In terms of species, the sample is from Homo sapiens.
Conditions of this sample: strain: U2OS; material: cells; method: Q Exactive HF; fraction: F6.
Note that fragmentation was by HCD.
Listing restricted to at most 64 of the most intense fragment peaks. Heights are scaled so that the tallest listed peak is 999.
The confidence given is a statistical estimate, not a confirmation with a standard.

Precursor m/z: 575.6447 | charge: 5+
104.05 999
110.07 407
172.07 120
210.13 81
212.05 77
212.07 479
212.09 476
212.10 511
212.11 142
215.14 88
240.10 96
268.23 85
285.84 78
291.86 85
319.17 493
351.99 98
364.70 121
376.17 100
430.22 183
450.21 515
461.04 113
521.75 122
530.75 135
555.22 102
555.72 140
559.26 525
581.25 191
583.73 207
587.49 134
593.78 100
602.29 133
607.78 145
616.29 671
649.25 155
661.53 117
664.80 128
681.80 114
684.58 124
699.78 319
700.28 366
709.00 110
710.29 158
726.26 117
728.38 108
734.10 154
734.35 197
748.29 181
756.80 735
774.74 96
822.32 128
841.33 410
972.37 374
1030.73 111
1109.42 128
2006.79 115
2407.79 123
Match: LTHHPAAMSNGNMNTMGHMMEMMGSR
Confidence in the match: very high, 99%
Calculated monoisotopic mass: 2873.1780 Da | Error: +3.2 ppm | Explained intensity: 67% | Species: Homo sapiens | Residues the ladder does not order: L1-T2, H3-A7, S9-N10, G24-R26
Assignments:
104.05 999 imm M
110.07 407 imm H
172.07 120 internal-NG
210.13 81 n/a
212.05 77 n/a
212.07 479 n/a
212.09 476 n/a
212.10 511 n/a
212.11 142 n/a
215.14 88 b2
240.10 96 n/a
268.23 85 n/a
285.84 78 n/a
291.86 85 n/a
319.17 493 y3
351.99 98 n/a
364.70 121 b7++
376.17 100 internal-THH
430.22 183 b8++
450.21 515 y4
461.04 113 n/a
521.75 122 b10-H2O++
530.75 135 b10++
555.22 102 y9++
555.72 140 y9++ M+1
559.26 525 b11++
581.25 191 y5
583.73 207 y10++
587.49 134 n/a
593.78 100 n/a
602.29 133 n/a
607.78 145 b12-NH3++
616.29 671 b12++
649.25 155 y11++
661.53 117 n/a
664.80 128 n/a
681.80 114 b13++
684.58 124 n/a
699.78 319 y12++
700.28 366 y12++ M+1
709.00 110 n/a
710.29 158 y6
726.26 117 n/a
728.38 108 b7
734.10 154 n/a
734.35 197 n/a
748.29 181 y13-NH3++
756.80 735 y13++
774.74 96 n/a
822.32 128 y14++
841.33 410 y7
972.37 374 y8
1030.73 111 n/a
1109.42 128 y9
2006.79 115 n/a
2407.79 123 n/a